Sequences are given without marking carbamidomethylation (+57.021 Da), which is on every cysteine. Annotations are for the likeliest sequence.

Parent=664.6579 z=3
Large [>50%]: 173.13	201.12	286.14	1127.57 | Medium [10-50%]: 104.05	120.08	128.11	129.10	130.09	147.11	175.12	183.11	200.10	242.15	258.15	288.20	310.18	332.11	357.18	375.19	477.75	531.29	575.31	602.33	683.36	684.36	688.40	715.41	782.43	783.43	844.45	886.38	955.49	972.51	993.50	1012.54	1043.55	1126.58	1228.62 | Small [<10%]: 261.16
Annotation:
mz,ion
147.11,y1
261.16,y2
375.19,y3
575.31,y5
688.40,y6
993.50,y9
242.15,b2
886.38,b8
129.10,y1-18
130.09,y1-17
104.05,immonium M
Suggested sequence: IQEEEAEGISSMLSLNNK, probability 90%
Theoretical neutral mass: 1990.9517 Da
Precursor error: +0.1 ppm
Matched intensity: 17%
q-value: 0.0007

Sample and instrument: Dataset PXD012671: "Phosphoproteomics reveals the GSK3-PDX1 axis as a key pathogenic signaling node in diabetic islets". The study's record names Homo sapiens and Mus musculus. The sample: material: pancreatic islets. Peptides were generated by digestion with trypsin. For these measurements the instrument was Q Exactive and fragmentation was done by HCD.